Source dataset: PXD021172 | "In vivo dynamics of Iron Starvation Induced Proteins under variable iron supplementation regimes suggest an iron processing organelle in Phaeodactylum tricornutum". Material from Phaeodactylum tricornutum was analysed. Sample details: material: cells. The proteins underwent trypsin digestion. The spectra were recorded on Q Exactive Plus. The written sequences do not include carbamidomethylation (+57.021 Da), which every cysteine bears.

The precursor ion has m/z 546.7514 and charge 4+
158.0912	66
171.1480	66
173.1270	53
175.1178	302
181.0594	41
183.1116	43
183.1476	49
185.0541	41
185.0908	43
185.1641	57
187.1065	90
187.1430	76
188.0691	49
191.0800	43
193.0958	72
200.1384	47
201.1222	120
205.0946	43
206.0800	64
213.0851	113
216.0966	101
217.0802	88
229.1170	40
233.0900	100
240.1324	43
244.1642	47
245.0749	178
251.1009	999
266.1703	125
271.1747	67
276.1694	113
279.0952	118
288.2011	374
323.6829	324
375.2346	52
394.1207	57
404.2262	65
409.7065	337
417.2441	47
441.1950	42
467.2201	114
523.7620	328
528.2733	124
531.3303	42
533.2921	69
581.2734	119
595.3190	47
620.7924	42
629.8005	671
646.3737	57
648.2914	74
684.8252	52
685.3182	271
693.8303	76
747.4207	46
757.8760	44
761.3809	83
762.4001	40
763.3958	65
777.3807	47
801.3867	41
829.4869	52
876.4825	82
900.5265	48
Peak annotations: 158.0912 -> y1-NH3, 173.1270 -> int IS-CO, 175.1178 -> y1, 183.1116 -> int IS-H2O, 185.0908 -> int PD-CO, 201.1222 -> int IS, 213.0851 -> int PD, 217.0802 -> int DE-CO, 229.1170 -> int DI, 245.0749 -> int DE, 251.1009 -> a2, 266.1703 -> y4^2, 276.1694 -> int FK, 279.0952 -> b2, 323.6829 -> y5^2, 375.2346 -> y3, 394.1207 -> b3, 404.2262 -> int FKQ, 409.7065 -> y7^2, 441.1950 -> int PDID, 467.2201 -> y8^2, 523.7620 -> y9^2, 531.3303 -> y4, 581.2734 -> y10^2, 620.7924 -> y11-H2O^2, 629.8005 -> y11^2, 684.8252 -> y12-H2O^2, 685.3182 -> y12-NH3^2, 693.8303 -> y12^2, 757.8760 -> y13^2, 761.3809 -> y6, 801.3867 -> y7-NH3
Match: DYDEFKQPDIDGDDRISR, probability 0.99
Molecular formula: C92H138N26O36
Monoisotopic mass: 2182.9767 Da
Mass error: -0.1 ppm
Explained intensity: 69%
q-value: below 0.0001
Source protein: EF-hand domain-containing protein (PHATRDRAFT_49120, B7G9J8)
Protein positions: 146-163
Taxon: Phaeodactylum tricornutum
Observed mass: 2182.976 Da
Order not fixed by the main ion series: D1-Y2, E4-F5, I16-S17